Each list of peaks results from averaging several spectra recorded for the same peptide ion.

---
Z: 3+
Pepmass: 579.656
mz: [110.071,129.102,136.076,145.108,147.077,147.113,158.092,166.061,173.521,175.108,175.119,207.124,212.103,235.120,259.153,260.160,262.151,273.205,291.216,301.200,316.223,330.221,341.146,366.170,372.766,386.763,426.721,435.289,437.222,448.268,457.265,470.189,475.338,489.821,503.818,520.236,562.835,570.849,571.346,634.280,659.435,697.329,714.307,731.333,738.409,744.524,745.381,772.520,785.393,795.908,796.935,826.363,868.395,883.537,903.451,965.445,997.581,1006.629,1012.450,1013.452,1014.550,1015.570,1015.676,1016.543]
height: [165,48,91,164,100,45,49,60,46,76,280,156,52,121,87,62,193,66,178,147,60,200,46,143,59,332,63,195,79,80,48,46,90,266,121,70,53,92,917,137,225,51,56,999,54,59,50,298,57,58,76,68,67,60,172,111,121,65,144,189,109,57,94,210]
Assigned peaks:
175.119  y1
262.151  y2
520.236  y4
634.280  y5
731.333  y6
366.170  y6 2+
868.395  y7
965.445  y8
659.435  b3
330.221  b3 2+
772.520  b4
386.763  b4 2+
435.289  b5 2+
1006.629  b6
503.818  b6 2+
738.409  b10 2+
158.092  y1-NH3
714.307  y6-NH3
744.524  a4
207.124  PH-CO internal
212.103  PN internal
235.120  PH internal
341.146  PNE internal
470.189  PNEE internal
110.071  immonium H
145.108  cleaved tag
Leading candidate: (itraq4)-K(itraq4)IELPHPNEESR
Chance of being right: 0.99
Formula: C70[13C]6H125N21[15N]2O23; Intensity explained: 50%; Cleavages seen: 8 of 11

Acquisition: Species: Plasmodium falciparum. Fragmentation by HCD.